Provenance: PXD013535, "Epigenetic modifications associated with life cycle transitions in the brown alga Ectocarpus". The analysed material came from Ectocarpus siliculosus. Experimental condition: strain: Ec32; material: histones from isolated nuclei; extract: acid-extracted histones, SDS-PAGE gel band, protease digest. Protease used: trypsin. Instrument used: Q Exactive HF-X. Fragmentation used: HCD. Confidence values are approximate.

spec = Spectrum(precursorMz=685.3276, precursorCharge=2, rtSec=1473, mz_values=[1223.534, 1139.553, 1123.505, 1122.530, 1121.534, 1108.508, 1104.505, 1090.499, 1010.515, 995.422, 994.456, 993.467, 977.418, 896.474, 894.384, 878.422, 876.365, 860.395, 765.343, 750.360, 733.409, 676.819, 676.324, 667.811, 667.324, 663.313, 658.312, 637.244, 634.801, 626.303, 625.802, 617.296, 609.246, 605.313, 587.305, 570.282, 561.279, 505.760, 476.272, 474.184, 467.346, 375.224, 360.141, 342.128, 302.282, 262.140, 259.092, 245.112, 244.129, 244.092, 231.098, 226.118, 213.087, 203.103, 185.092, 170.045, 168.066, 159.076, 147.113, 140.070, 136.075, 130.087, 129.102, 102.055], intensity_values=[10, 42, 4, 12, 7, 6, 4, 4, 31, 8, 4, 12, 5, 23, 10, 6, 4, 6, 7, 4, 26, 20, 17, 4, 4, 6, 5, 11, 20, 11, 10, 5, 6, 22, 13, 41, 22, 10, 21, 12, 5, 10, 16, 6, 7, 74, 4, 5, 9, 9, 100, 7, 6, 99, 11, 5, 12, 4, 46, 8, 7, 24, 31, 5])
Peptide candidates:
1. TEENYKETIDK - 99%
Chemical formula: C58H92N14O24; Theoretical neutral mass: 1368.6409 Da; Mass error: -0.2 ppm; Matched intensity: 86%; Observed mass: 1368.641 Da
Annotated peaks: immonium E = 102.055; y1-H2O = 129.102; y1-NH3 = 130.087; immonium Y = 136.075; y1 = 147.113; a2 = 203.103; b2-H2O = 213.087; b2 = 231.098; int EN = 244.092; y2-H2O = 244.129; y2-NH3 = 245.112; int EE = 259.092; y2 = 262.140; b3-H2O = 342.128; b3 = 360.141; y3 = 375.224; b4 = 474.184; y4 = 476.272; y8++ = 505.760; y9-H2O++ = 561.279; y9++ = 570.282; y5-H2O = 587.305; y5 = 605.313; y10-H2O++ = 625.802; y10-H2O++ iso1 = 626.303; y10++ = 634.801; b5 = 637.244; parent-H2O++ = 676.324; parent-NH3++ = 676.819; y6 = 733.409; b6 = 765.343; b7-H2O = 876.365; b7 = 894.384; y7 = 896.474; b8-H2O = 977.418; b8 = 995.422; y8 = 1010.515; b9-H2O = 1090.499; b9 = 1108.508; y9-NH3 = 1122.530; y9 = 1139.553; b10 = 1223.534